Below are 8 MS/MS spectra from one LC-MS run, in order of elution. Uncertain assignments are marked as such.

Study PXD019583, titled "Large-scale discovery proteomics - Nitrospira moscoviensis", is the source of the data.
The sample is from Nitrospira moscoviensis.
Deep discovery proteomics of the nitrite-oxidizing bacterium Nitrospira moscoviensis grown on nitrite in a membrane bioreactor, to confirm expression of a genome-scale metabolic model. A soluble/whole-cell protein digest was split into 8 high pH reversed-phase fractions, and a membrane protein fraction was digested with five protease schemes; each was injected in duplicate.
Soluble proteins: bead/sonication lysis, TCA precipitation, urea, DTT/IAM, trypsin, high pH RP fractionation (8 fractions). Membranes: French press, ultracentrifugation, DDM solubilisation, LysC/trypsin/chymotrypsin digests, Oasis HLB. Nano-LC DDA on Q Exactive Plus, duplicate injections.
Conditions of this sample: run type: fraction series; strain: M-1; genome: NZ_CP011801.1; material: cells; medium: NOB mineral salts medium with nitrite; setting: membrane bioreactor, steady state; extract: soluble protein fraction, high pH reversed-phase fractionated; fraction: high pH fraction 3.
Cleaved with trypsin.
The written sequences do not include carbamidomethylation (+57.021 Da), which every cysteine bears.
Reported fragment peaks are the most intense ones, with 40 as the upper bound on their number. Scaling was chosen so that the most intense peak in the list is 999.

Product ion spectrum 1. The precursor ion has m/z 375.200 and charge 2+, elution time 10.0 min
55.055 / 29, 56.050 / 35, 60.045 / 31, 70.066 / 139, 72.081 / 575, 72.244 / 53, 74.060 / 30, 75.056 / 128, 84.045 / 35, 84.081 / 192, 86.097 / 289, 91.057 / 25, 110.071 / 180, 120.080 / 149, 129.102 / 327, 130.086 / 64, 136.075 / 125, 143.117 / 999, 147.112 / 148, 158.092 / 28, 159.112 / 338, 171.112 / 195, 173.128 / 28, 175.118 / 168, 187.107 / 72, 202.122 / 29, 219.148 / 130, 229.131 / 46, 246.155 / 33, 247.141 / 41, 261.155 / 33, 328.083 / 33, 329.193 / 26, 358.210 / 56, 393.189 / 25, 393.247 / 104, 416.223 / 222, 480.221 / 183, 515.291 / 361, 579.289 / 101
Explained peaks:
ion	m/z
y1	175.118
y2	246.155
y3	393.189
y4	480.221
y5	579.289
b2	171.112
y1-NH3	158.092
y2-NH3	229.131
y3-CH4SO	329.193
y4-CH4SO	416.223
y5-CH4SO	515.291
a2	143.117
int. VS-CO	159.112
int. VS	187.107
immonium S	60.045
immonium V	72.081
immonium L/I	86.097
Best match: GIVSM[Oxidation]AR, probability 99%
Modified residues: oxidation on M5 | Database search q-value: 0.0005

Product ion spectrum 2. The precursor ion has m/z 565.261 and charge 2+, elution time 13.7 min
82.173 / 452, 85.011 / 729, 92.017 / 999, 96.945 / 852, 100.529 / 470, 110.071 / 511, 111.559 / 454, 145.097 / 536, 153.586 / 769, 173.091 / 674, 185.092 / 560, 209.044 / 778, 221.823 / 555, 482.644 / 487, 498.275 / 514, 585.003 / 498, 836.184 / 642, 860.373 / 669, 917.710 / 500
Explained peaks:
ion	m/z
y8	860.373
b2	173.091
a2	145.097
Best match: ATPSSAYSM[Oxidation]AK, probability 60% / something else, probability 40%

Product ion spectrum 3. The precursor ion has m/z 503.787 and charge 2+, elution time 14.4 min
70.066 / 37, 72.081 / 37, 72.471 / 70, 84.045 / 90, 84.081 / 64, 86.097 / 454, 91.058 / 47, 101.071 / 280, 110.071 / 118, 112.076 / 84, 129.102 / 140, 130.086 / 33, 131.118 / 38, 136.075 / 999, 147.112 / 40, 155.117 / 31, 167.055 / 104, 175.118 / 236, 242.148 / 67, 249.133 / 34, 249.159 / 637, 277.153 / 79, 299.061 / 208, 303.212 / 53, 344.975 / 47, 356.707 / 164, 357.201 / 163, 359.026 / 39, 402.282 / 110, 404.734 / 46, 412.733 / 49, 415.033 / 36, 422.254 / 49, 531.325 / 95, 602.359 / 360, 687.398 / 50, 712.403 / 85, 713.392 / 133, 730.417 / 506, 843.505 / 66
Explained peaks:
ion	m/z
y1	175.118
y2	303.212
y3	402.282
y4	531.325
y5	602.359
y6	730.417
y7	843.505
y7++	422.254
b2	277.153
y6-H2O	712.403
y6-NH3	713.392
y6-H2O++	356.707
y6-NH3++	357.201
a2	249.159
int. LQ	242.148
immonium V	72.081
immonium E-H2O	84.045
immonium K-NH3	84.081
immonium L/I	86.097
immonium Q	101.071
immonium Y	136.075
Best match: YLQAEVKR, probability 99%
Modified residues: none | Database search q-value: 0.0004 | From protein: Putative Universal stress protein UspA (NITMOv2_3819, A0A0K2GH77) | Species: Nitrospira moscoviensis

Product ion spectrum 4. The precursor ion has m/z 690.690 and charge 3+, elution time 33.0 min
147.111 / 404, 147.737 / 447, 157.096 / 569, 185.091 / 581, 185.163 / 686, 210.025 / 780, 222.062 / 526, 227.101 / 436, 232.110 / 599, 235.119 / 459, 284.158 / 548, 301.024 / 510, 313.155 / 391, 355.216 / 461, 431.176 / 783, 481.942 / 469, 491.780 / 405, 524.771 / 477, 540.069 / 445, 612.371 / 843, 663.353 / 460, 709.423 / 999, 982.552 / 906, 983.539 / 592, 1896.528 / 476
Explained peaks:
ion	m/z
y1	147.111
y6	612.371
y7	709.423
y7++	355.216
b2	185.091
b3	284.158
a2	157.096
Best match: SPVATPHSAQAAGDAPPPIASK, probability 60% / something else, probability 40%

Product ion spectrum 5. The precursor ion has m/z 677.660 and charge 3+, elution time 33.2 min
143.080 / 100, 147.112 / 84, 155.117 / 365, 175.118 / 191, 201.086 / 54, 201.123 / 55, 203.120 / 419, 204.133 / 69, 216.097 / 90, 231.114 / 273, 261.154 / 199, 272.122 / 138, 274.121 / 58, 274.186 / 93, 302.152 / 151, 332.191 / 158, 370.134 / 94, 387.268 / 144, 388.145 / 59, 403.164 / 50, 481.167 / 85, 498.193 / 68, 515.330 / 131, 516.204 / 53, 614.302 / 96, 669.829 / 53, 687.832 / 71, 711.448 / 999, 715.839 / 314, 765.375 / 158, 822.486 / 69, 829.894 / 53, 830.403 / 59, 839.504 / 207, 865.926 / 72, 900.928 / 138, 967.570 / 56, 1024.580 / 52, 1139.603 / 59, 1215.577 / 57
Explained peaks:
ion	m/z
y1	147.112
y2	204.133
y3	261.154
y4	332.191
y13	1215.577
y16++	715.839
y17++	765.375
y18++	829.894
y20++	900.928
b2	231.114
b3	302.152
a2	203.120
int. AAE	272.122
int. MAA	274.121
int. MAAE	403.164
y18++ M+1	830.403
Best match: VMAAEVGGTGGGRPEMAQAGGK, probability 90%
Modified residues: none | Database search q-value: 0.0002 | From protein: Alanine--tRNA ligase (alaS, A0A0K2GD80) | Species: Nitrospira moscoviensis
Likely interfering peptide: GASDGQQPVQLVR [z=2] - y1 175.118, b3 216.097, y2 274.186, y3 387.268, b5 388.145, y4 515.330, b6 516.204, y6 711.448, y7 839.504, y9 1024.580, y10 1139.603

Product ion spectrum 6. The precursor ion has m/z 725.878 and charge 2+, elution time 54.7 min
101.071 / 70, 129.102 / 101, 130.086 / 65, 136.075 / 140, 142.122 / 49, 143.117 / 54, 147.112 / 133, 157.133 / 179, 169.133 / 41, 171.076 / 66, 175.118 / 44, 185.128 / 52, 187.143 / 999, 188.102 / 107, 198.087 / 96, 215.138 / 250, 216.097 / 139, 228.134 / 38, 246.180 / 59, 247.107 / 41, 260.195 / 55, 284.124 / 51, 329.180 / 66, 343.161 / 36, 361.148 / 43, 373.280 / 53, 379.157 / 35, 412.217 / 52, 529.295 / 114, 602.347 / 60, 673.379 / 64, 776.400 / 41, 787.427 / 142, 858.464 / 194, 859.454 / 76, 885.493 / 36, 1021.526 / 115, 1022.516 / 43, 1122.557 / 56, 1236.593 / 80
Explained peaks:
ion	m/z
y1	147.112
y2	260.195
y3	373.280
y5	602.347
y6	673.379
y7	787.427
y8	858.464
y9	1021.526
b2	215.138
b3	329.180
y1-H2O	129.102
y1-NH3	130.086
b4-H2O	412.217
a2	187.143
int. NT-CO	188.102
int. NT-H2O	198.087
int. NT	216.097
int. IN	228.134
int. NDL	343.161
int. NTY-H2O	361.148
int. NTY	379.157
immonium Y	136.075
Best match: TINTYANANDLLK, probability 99%
Modified residues: none | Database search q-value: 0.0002 | From protein: DNA gyrase subunit B (gyrB, A0A0K2G792) | Species: Nitrospira moscoviensis

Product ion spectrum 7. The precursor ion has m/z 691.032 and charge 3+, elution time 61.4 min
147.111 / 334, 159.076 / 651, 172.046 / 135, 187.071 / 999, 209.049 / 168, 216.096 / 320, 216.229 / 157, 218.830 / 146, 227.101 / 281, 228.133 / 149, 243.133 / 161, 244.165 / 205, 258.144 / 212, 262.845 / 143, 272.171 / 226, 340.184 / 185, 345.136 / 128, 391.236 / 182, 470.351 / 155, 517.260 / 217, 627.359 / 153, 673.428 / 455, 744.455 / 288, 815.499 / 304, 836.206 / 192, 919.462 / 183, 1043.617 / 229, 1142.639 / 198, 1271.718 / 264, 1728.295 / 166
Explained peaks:
ion	m/z
y1	147.111
y6	673.428
y7	744.455
y8	815.499
y10	1043.617
y12	1271.718
b2	187.071
y12-H2O++	627.359
a2	159.076
a3	258.144
int. SQ	216.096
int. AVG	228.133
int. IE	243.133
Best match: DAVGESQIEVDLAAPTTVKK, probability 90%
Modified residues: none | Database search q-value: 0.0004 | From protein: MoaD/ThiS family protein (NITMOv2_1868, A0A0K2GBG1) | Species: Nitrospira moscoviensis

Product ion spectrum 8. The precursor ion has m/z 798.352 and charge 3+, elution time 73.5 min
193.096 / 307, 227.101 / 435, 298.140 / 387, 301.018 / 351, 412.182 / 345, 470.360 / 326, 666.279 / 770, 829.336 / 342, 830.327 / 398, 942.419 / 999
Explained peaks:
ion	m/z
y7	829.336
y8	942.419
b5	666.279
int. PE	227.101
int. PEA	298.140
int. PEAN	412.182
Best match: LCTQYCPEANTILYSDEMGK, probability 60% / something else, probability 40%